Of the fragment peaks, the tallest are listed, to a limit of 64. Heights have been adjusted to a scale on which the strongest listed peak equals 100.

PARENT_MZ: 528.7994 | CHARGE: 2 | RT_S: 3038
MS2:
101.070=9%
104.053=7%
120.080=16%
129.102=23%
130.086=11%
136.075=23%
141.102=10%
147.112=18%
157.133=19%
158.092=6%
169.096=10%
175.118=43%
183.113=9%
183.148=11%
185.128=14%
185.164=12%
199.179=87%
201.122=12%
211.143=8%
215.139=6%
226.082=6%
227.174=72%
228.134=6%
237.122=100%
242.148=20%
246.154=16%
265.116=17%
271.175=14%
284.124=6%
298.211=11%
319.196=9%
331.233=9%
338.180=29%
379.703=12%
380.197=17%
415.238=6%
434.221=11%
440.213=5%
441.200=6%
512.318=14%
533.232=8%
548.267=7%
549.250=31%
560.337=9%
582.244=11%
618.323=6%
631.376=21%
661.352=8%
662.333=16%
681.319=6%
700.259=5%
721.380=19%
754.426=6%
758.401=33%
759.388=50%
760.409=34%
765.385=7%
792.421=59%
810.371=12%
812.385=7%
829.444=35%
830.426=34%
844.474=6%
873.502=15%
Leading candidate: LLAPLN[+0.9840]DATK
Conf.: 0.98
Mods: deamidation on N6
Chemical formula: C47H81N11O16
Monoisotopic mass: 1055.5863 Da
Precursor mass error: -1.9 ppm
Share of listed intensity explained: 34%
Cleavages seen: 7 of 9
Source protein: Uncharacterized protein (VC_1077, Q9KT28)
Location: 103-112
Taxon: Vibrio cholerae
Precursor neutral mass: 1055.584 Da
Residues the ladder does not order: A8-T9
Peak identities: a2 at 199.18, b2 at 227.17, y7 at 759.39, y8 at 830.43, y5 at 549.25, y1-18 at 129.10, b7-17 at 721.38, y1 at 147.11, y7^2 at 380.20, y6 at 662.33, y4 at 434.22, y1-17 at 130.09, b3 at 298.21, y3 at 319.20

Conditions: Sample origin: Vibrio cholerae O1 biovar El Tor str. N16961. Sample details: material: cell lysate immunoprecipitate; genotype: wild type with SPA-tagged vcdP over-expression plasmid; treatment: anti-FLAG pull-down; medium: LB; time: mid-log phase. The digesting enzyme was trypsin. The instrument in this experiment was Q Exactive Plus; ions were fragmented by HCD.